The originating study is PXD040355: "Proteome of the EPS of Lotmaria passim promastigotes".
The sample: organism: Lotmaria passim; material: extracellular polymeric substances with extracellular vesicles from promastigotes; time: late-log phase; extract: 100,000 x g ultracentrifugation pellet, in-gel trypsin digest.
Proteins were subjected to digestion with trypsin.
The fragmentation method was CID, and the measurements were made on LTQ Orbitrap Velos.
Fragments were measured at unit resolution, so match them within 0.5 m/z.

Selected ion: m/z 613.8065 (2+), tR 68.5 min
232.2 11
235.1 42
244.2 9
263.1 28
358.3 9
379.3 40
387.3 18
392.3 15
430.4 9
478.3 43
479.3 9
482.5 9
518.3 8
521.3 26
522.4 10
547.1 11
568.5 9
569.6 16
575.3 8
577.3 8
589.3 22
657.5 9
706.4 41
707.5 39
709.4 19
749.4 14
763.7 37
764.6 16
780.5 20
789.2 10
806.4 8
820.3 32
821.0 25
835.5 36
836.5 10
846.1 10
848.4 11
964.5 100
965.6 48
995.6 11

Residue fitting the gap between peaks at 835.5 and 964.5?
The difference is 129.0, which corresponds to glutamate (E), residue mass 129.0.

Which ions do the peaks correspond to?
{"y2 +GR": 232.2, "y3 +F": 379.3, "y4 +V": 478.3, "y6 +VE": 706.4, "y7 +E": 835.5, "y8 +E": 964.5, "b2 +YV": 263.1, "b3 +E": 392.3, "b4 +E": 521.3, "b6 +VE": 749.4, "b7 +V": 848.4, "b8 +F": 995.6, "y5-H2O": 589.3, "a2": 235.1, "y4 iso1": 479.3, "b4 iso1": 522.4, "y7 iso1": 836.5, "y8 iso1": 965.6}

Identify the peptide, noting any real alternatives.
YVEEVEVFGR [confident]

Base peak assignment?
At m/z 964.5: y8, corresponding to the last 8 residues (EEVEVFGR), charge 1+.

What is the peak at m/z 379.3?
The peak at m/z 379.3 comes from y3, that is, the last 3 residues (FGR), charge 1+.

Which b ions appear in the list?
b2, b3, b4, b6, b7 and b8.

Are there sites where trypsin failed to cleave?
It has none.